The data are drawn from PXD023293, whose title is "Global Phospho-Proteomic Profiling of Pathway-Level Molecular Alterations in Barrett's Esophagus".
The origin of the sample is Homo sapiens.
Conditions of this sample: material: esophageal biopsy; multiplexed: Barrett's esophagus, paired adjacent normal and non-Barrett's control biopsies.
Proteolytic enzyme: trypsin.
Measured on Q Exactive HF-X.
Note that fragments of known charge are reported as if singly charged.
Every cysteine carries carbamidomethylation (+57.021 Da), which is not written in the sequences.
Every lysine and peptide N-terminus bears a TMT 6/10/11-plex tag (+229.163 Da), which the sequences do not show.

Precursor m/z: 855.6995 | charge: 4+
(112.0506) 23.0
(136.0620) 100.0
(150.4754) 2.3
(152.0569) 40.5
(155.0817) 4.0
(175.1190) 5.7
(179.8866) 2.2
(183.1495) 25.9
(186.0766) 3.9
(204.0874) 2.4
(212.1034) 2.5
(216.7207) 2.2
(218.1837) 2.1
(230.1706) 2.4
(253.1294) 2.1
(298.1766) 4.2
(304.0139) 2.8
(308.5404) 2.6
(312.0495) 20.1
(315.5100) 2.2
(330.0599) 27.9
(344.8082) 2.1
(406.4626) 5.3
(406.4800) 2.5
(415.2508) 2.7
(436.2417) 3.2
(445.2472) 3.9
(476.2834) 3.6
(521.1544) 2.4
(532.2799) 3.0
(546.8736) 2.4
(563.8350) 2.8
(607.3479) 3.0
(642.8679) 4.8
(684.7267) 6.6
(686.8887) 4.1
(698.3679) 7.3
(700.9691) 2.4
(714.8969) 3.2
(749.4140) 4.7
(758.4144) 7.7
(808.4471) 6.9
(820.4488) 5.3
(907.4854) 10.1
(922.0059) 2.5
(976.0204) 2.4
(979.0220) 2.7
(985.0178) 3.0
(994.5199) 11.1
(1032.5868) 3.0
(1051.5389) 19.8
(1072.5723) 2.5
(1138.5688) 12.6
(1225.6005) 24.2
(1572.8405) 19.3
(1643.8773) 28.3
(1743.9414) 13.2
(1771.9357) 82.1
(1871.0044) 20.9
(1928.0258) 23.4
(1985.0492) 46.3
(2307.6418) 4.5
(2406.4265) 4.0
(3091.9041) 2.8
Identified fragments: 175.1190 y1, 476.2834 y4, 749.4140 y7, 820.4488 y8, 907.4854 y9, 994.5199 y10, 1051.5389 y11, 1138.5688 y12, 1225.6005 y13, 415.2508 b2, 698.3679 b5, 563.8350 b7++, 607.3479 b8++, 642.8679 b9++, 714.8969 b11++, 758.4144 b12++, 1572.8405 b13, 1643.8773 b14, 1771.9357 b15, 1871.0044 b16, 1928.0258 b17, 1985.0492 b18, 1743.9414 a15, 155.0817 int. GP, 212.1034 int. GGP, 298.1766 int. PIS, 230.1706 intact tag
Peptide matches:
- GQPADKASASGSGAQVGGPISSGSSASSVTVTR	0.99
Mods: only the fixed ones; Chemical formula: C135[13C]8H241N41[15N]2O53; Calculated mass: 3418.7694 Da; Precursor error: -0.1 ppm; Backbone bonds with an ion: 22 of 32; Protein: Prelamin-A/C (LMNA, P02545); Taxon: Homo sapiens; Residues whose order the peaks leave open: G1-Q2, P3-D5, K6-A7, S10-G11, P19-I20, S27-V29, T30-T32